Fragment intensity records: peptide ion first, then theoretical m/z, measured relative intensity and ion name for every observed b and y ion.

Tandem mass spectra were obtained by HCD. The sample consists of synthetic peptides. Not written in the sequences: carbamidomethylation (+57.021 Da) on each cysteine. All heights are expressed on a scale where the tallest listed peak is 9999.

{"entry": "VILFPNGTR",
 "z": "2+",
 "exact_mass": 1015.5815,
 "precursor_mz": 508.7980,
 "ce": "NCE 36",
 "productMz": [917.520,804.436,691.352,544.284,447.231,346.180,333.188,326.244,272.646,213.160,175.119],
 "i": [500,9999,4799,8100,300,400,200,1100,1100,5698,900],
 "annotation": ["y8","y7","y6","y5","y4","y6^2","y3","b3","y5^2","b2","y1"]}

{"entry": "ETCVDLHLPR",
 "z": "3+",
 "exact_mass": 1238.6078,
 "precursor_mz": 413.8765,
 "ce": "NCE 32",
 "productMz": [849.494,750.426,635.399,555.790,522.315,505.266,425.251,385.256,375.716,318.203,272.172,261.661,231.098,175.119],
 "i": [700,4899,2800,200,6498,2400,3798,8500,5400,4499,7699,9999,200,2500],
 "annotation": ["y7","y6","y5","y9^2","y4","y8^2","y7^2","y3","y6^2","y5^2","y2","y4^2","b2","y1"]}

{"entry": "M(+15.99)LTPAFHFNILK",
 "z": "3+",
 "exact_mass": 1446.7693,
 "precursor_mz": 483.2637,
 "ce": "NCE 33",
 "productMz": [1086.609,989.557,918.520,771.451,677.333,634.392,594.332,543.808,538.255,530.264,495.282,487.324,459.763,386.229,373.281,362.174,261.127,260.197,187.144,147.113],
 "i": [700,1400,2099,3100,300,4299,2700,9999,300,300,2099,1600,2199,2700,500,1300,4299,3100,500,6601],
 "annotation": ["y9","y8","y7","y6","b6","y5","y10^2","y9^2","b9^2","b5","y8^2","y4","y7^2","y6^2","y3","b3","b2","y2","y3^2","y1"]}

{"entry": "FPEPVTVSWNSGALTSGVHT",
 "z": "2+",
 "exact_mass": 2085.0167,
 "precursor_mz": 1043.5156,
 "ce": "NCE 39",
 "productMz": [1516.739,1316.623,1229.591,1043.512,929.469,857.440,842.437,785.415,770.408,714.378,601.294,570.292,500.246,471.224,413.214,374.171,257.124,245.128],
 "i": [500,1500,1000,1800,1500,500,800,700,500,1100,2500,700,3100,1000,1500,3798,9999,6401],
 "annotation": ["y15","y13","y12","y11","y10","b8","y9","y8","b7","y7","y6","b5","y5","b4","y4","b3","y2","b2"]}

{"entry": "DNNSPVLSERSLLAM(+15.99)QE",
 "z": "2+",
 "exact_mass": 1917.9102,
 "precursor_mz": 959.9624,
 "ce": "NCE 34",
 "productMz": [1488.773,1425.733,1391.720,1312.649,1292.651,1179.567,1112.533,1092.535,963.493,627.273,528.205,494.192,431.152,423.154,344.120,230.077,148.060],
 "i": [1632,3571,408,1327,2142,3877,816,1428,1122,612,510,1122,5000,5000,3877,9999,918],
 "annotation": ["y13","b13","y12","b12","y11","y10","b10","y9","y8","b6","b5","y4","b4","y3","b3","b2","y1"]}

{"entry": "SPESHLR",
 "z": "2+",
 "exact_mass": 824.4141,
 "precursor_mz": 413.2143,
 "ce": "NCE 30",
 "productMz": [738.389,651.310,641.337,512.294,425.262,369.698,321.172,314.135,288.203,256.651,185.092,175.119],
 "i": [1000,200,6601,6000,1200,9999,200,700,1100,400,2099,2800],
 "annotation": ["y6","b6","y5","y4","y3","y6^2","y5^2","b3","y2","y4^2","b2","y1"]}

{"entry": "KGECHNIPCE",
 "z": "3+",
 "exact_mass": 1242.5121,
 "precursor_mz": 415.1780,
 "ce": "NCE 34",
 "productMz": [839.383,726.299,612.256,548.737,475.197,468.721,420.195,405.144,363.653,308.091,306.632,148.060],
 "i": [2300,1700,1300,100,100,800,4299,500,9999,900,900,3701],
 "annotation": ["b7","b6","b5","b9^2","b4","b8^2","b7^2","y3","b6^2","y2","b5^2","y1"]}